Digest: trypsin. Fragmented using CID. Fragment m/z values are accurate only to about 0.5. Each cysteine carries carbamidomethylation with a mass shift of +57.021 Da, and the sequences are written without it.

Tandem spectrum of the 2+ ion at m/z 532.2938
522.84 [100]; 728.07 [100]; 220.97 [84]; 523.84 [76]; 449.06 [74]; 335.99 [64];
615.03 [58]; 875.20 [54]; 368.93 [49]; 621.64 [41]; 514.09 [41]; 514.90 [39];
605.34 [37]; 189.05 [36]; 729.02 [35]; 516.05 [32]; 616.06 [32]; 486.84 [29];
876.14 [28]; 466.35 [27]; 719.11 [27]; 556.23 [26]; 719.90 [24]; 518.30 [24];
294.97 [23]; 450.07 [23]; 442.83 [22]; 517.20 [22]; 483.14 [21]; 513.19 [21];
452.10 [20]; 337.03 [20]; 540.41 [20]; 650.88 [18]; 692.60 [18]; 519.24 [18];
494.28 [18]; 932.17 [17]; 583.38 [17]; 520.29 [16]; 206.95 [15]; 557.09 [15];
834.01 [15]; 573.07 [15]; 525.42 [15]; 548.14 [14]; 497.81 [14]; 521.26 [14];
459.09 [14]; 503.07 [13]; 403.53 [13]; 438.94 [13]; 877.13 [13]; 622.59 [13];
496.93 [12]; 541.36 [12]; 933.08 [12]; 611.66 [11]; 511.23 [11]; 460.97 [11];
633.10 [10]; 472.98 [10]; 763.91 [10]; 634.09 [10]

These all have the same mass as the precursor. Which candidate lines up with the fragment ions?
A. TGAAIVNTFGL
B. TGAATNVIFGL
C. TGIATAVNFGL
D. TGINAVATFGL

B

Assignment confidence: secure, 98%
Assigned peaks:
189.05	y2+
335.99	y3+
449.06	y4+
450.07	y4+ iso1
522.84	precursor-H2O++
548.14	y5+
615.03	b7+
616.06	b7+ iso1
728.07	b8+
729.02	b8+ iso1
875.20	b9+
876.14	b9+ iso1
932.17	b10+
933.08	b10+ iso1